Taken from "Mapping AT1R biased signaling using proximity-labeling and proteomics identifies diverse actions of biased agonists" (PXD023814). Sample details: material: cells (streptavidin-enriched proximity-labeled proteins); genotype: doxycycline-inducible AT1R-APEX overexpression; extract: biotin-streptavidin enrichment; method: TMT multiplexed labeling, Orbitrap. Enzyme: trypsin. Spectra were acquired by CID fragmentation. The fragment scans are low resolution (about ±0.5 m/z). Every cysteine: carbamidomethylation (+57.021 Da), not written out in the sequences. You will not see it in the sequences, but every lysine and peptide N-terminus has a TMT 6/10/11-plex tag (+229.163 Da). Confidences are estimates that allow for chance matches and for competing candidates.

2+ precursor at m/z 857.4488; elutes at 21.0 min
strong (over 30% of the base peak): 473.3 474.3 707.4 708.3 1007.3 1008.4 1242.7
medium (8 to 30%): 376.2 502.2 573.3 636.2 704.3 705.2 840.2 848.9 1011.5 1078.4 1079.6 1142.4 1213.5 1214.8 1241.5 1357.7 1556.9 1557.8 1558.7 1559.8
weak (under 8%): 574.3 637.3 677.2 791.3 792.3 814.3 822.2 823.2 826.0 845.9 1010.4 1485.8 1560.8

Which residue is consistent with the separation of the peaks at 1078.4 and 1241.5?
The residue mass of tyrosine (Y) is 163.1, which matches the gap of 163.1.

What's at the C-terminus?
Lysine [K].

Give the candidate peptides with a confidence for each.
GAGSAMSTDAYPK
Reliability: 99%

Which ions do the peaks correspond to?
376.2: y1, 473.3: y2, 636.2: y3, 707.4: y4, 822.2: y5, 1010.4: y7, 502.2: b4, 573.3: b5, 704.3: b6, 791.3: b7, 1007.3: b9, 1078.4: b10, 1241.5: b11, 1213.5: a11, 574.3: b5 isotope

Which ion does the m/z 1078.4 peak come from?
m/z 1078.4 is due to b10, that is, the first 10 residues (GAGSAMSTDA), charge 1+.

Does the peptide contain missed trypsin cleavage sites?
None present.